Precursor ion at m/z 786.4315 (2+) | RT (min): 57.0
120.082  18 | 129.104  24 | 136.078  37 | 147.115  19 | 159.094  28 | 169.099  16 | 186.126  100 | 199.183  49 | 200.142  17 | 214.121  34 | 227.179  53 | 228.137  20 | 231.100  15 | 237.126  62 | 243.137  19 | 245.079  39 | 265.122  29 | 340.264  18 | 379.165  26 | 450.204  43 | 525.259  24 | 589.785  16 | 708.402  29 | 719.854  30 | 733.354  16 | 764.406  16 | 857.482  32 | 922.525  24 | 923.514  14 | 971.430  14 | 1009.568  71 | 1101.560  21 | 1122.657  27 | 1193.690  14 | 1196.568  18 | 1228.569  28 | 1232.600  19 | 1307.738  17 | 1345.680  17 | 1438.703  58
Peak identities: 129.104 y1-H2O, 136.078 imm(Y), 147.115 y1, 237.126 a2, 265.122 b2, 379.165 b3, 450.204 b4, 708.402 y6, 733.354 b7-H2O, 1009.568 y9, 1122.657 y10, 1193.690 y11, 1307.738 y12
Possible peptides:
* TYNAISTIGLDYLK (prob. 99%)
Molecular formula: C72H114N16O23; Error: +15.4 ppm; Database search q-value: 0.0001

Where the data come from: The digestion used trypsin. Note that the data were acquired on Q Exactive HF-X with HCD fragmentation.